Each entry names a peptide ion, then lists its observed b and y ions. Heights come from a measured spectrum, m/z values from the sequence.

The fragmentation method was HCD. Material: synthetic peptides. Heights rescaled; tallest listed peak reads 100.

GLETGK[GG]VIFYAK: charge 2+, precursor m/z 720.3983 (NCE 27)
147.113(31%) = y1
171.113(68%) = b2
218.150(43%) = y2
300.155(37%) = b3
381.213(52%) = y3
401.203(25%) = b4
458.225(6%) = b5
491.790(6%) = y7^2
520.300(12%) = y8^2
528.282(82%) = y4
570.824(72%) = y9^2
635.346(58%) = y10^2
641.366(57%) = y5
691.888(36%) = y11^2
700.362(24%) = b6
740.434(65%) = y6
799.431(20%) = b7
982.572(28%) = y7
1039.594(100%) = y8
1059.583(22%) = b9
1140.641(96%) = y9
1222.647(19%) = b10
1269.684(37%) = y10
1293.684(16%) = b11

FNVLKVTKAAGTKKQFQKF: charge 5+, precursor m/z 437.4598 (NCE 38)
166.086(100%) = y1
262.119(74%) = b2
285.158(3%) = y4^2
294.181(62%) = y2
361.187(14%) = b3
413.235(3%) = y6^2
422.240(7%) = y3
461.270(6%) = y12^3
474.271(6%) = b4
477.282(4%) = y7^2
527.806(3%) = y8^2
556.317(9%) = y9^2
565.340(6%) = b11^2
569.308(8%) = y4
570.674(6%) = y15^3
591.835(9%) = y10^2
627.354(16%) = y11^2
691.401(10%) = y12^2
697.367(5%) = y5
741.925(9%) = y13^2
791.459(9%) = y14^2
825.462(9%) = y6
953.557(4%) = y7
1111.626(6%) = y9
1182.663(5%) = y10
1253.700(4%) = y11

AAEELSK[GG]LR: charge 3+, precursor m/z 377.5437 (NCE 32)
143.081(37%) = b2
175.119(37%) = y1
272.124(6%) = b3
288.203(54%) = y2
309.190(6%) = y4^2
365.732(5%) = y5^2
401.167(4%) = b4
530.341(34%) = y3
617.373(100%) = y4
730.457(56%) = y5
859.500(26%) = y6

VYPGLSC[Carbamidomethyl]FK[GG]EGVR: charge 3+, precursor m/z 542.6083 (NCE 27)
175.119(7%) = y1
263.139(11%) = b2
331.209(4%) = y3
417.213(2%) = b4
425.233(1%) = y6^2
460.251(6%) = y4
505.248(1%) = y7^2
548.764(2%) = y8^2
605.306(2%) = y9^2
633.817(4%) = y10^2
682.343(100%) = y11^2
702.389(3%) = y5
763.875(19%) = y12^2
849.458(5%) = y6
1009.488(2%) = y7
1096.520(4%) = y8

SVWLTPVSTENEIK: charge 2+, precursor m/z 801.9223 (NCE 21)
147.113(2%) = y1
187.108(2%) = b2
260.197(2%) = y2
373.187(26%) = b3
486.271(20%) = b4
508.767(2%) = y9^2
587.319(30%) = b5
708.872(34%) = y12^2
733.373(2%) = y6
783.440(3%) = b7
820.405(6%) = y7
919.473(2%) = y8
1016.526(100%) = y9
1117.573(40%) = y10
1230.658(14%) = y11
1416.737(3%) = y12

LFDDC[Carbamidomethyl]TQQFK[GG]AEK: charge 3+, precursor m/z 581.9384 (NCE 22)
147.113(3%) = y1
261.160(17%) = b2
276.155(2%) = y2
347.193(6%) = y3
368.703(1%) = y5^2
376.187(2%) = b3
432.732(1%) = y6^2
491.214(2%) = b4
496.762(1%) = y7^2
547.285(1%) = y8^2
589.330(7%) = y4
627.301(5%) = y9^2
651.244(1%) = b5
684.814(7%) = y10^2
736.399(11%) = y5
742.328(100%) = y11^2
752.292(2%) = b6
799.351(1%) = b12^2
815.862(45%) = y12^2
864.457(10%) = y6
880.351(2%) = b7
992.516(3%) = y7
1008.409(2%) = b8
1093.564(2%) = y8

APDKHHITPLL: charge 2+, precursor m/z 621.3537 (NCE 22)
132.102(2%) = y1
169.097(2%) = b2
284.124(5%) = b3
342.239(88%) = y3
412.219(9%) = b4
443.286(42%) = y4
450.738(4%) = b8^2
479.795(4%) = y8^2
499.264(9%) = b9^2
537.309(13%) = y9^2
549.278(7%) = b5
555.806(100%) = b10^2
585.835(17%) = y10^2
686.337(10%) = b6
693.429(8%) = y6
799.421(44%) = b7
830.488(13%) = y7
900.469(89%) = b8
958.583(5%) = y8
1073.610(5%) = y9